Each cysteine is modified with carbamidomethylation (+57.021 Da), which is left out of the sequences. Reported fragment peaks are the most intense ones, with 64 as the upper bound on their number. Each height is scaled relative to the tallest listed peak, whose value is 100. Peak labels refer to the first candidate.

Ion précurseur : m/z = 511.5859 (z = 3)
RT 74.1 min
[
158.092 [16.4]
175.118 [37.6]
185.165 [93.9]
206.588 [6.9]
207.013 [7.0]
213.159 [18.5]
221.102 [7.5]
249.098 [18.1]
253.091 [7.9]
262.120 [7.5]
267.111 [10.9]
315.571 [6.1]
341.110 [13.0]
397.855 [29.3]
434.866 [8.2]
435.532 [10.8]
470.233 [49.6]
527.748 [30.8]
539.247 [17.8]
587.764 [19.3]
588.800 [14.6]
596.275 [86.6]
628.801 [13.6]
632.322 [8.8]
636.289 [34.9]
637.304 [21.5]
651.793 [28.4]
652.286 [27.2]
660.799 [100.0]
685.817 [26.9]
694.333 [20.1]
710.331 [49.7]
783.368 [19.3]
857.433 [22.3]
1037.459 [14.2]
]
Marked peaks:
158.092 → y1-NH3
175.118 → y1
185.165 → a2
213.159 → b2
253.091 → int(HD)
397.855 → y9^3
470.233 → y7^2
527.748 → y8^2
587.764 → y9-NH3^2
596.275 → y9^2
636.289 → y5
651.793 → y10-H2O^2
652.286 → y10-NH3^2
660.799 → y10^2
710.331 → y11^2
1037.459 → y8-NH3
Suggested sequence: LVEHDRFPGFCR (prob. 0.99)
Mods: only the fixed ones | Formula: C68H101N21O18S | Monoisotopic mass: 1531.7354 Da | Precursor error: +0.3 ppm | Intensity explained: 71% | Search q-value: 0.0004 | Taxon: Cupriavidus metallidurans

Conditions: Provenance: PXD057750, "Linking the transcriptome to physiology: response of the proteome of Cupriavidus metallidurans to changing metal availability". The sample was obtained from Cupriavidus metallidurans CH34. The digest was prepared with trypsin. The instrument was Orbitrap Exploris 480, and the fragmentation method was HCD.